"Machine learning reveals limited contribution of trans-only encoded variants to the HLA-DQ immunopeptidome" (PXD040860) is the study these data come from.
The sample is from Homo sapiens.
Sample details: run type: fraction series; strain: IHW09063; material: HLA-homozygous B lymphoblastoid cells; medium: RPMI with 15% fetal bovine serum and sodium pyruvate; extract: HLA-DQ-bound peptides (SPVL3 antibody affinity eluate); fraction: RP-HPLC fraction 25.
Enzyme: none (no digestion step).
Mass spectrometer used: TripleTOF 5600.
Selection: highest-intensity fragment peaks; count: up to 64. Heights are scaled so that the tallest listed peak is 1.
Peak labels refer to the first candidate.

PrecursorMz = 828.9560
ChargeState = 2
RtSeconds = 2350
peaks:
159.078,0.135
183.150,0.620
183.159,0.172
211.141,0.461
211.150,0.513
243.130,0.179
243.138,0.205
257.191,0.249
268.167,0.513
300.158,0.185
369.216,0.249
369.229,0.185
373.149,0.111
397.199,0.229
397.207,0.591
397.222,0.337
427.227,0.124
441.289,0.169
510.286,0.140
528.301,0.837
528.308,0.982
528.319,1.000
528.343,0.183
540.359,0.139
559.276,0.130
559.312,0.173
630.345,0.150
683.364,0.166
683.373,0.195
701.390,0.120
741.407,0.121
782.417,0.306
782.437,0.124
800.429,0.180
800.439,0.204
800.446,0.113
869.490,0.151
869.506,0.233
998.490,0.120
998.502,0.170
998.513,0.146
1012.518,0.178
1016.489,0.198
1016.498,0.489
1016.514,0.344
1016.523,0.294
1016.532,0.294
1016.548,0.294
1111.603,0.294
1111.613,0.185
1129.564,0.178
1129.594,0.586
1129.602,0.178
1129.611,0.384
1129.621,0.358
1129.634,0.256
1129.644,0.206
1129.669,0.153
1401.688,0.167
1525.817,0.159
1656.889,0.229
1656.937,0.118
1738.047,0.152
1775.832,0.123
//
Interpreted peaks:
y5+ 528.301
b5+ 559.276
b6+ +A 630.345
b7+ +A 701.390
b8+ +V 800.429
b10+ +TD 1016.514
b11+ +I 1129.594
b15+ 1525.817
y2-H2O+ 243.130
y3-H2O+ 300.158
y5-H2O+ 510.286
b7-H2O+ 683.364
b8-H2O+ 782.417
b10-H2O+ 998.502
b11-H2O+ 1111.603
precursor+ 1656.889
int(PLG) 268.167
int(PLGE) 397.207
int(TDIP) 427.227
Ranking:
  EMKGIAAVTDIPLGEI	probable
Chemical formula: C73H125N17O24S
Mass error: +10.3 ppm
Share of listed intensity explained: 32%
Cleavages seen: 7 of 15
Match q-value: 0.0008
Organism: Homo sapiens
Observed mass: 1655.897 Da
Stretches of unproven order: E1-I5, T9-D10, P12-E15